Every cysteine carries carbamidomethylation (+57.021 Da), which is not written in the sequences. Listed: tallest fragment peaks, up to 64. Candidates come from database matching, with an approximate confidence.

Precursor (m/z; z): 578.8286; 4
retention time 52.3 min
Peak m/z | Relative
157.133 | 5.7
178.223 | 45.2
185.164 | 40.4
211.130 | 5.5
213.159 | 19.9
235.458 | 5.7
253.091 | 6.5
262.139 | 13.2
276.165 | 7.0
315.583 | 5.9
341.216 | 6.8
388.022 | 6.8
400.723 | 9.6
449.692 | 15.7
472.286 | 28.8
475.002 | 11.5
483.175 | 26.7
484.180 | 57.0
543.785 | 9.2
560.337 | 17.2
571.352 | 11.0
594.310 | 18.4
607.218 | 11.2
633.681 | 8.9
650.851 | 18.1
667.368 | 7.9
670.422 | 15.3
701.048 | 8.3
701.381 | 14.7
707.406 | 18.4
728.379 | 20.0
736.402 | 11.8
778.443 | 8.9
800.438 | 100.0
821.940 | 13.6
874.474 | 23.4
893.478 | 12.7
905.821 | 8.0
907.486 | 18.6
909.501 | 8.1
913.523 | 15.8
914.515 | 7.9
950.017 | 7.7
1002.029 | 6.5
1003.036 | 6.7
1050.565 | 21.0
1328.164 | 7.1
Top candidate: VLTTLAAHDGVALHLPTLWQR (0.90)
Mods: none | Formula: C106H170N30O28 | Theoretical neutral mass: 2311.2801 Da | Mass error: +2.2 ppm | Share of listed intensity explained: 27% | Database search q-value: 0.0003 | Protein match: Metallo-beta-lactamase superfamily protein (MSMEG_6071, A0R555) | Position in protein: 281-301 | Taxon: Mycolicibacterium smegmatis | Observed mass: 2311.285 Da
Annotated peaks: 185.164: a2+, 213.159: b2+, 341.216: int. GVAL, 400.723: y6++, 800.438: y6+, 821.940: y14++, 913.523: y7+
Looks chimeric with: IKDEELVEAFTALQK (3+), giving 560.337: y5+, 707.406: y6+, 728.379: b6+, 778.443: y7+, 907.486: y8+

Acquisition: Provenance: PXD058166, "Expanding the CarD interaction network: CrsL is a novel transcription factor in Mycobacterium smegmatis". The origin of the sample is Mycolicibacterium smegmatis. The sample was digested using trypsin. Instrument = Orbitrap Fusion Lumos; fragmentation = HCD.